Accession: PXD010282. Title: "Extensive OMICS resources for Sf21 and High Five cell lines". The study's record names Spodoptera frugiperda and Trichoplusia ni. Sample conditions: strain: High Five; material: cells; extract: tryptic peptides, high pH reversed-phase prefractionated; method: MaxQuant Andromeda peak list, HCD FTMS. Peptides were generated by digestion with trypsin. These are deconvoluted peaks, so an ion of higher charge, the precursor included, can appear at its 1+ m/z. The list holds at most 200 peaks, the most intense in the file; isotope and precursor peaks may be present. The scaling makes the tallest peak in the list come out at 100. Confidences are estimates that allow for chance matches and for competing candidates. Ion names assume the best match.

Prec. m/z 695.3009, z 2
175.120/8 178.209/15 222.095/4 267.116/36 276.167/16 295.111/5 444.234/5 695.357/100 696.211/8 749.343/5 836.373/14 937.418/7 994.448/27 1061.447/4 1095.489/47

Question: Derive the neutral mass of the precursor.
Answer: 1388.587 Da, obtained as 2 × (m/z − 1.00728).

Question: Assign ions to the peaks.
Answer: y(1) +R at 175.120 | y(2) +T at 276.167 | y(6) at 749.343 | y(7) +S at 836.373 | y(8) +T at 937.418 | y(9) +G at 994.448 | y(10) +T at 1095.489 | b(2) +MY at 295.111 | a(2) at 267.116

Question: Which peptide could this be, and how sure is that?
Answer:
1. MYTGTSTEQDTR: 99%

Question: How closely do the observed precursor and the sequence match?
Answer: -0.4 ppm, based on a calculated m/z of 695.3012.

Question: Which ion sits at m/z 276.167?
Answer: What appears at m/z 276.167 is y(2), namely the last 2 residues (TR), charge 1+.

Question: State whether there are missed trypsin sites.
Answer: Zero.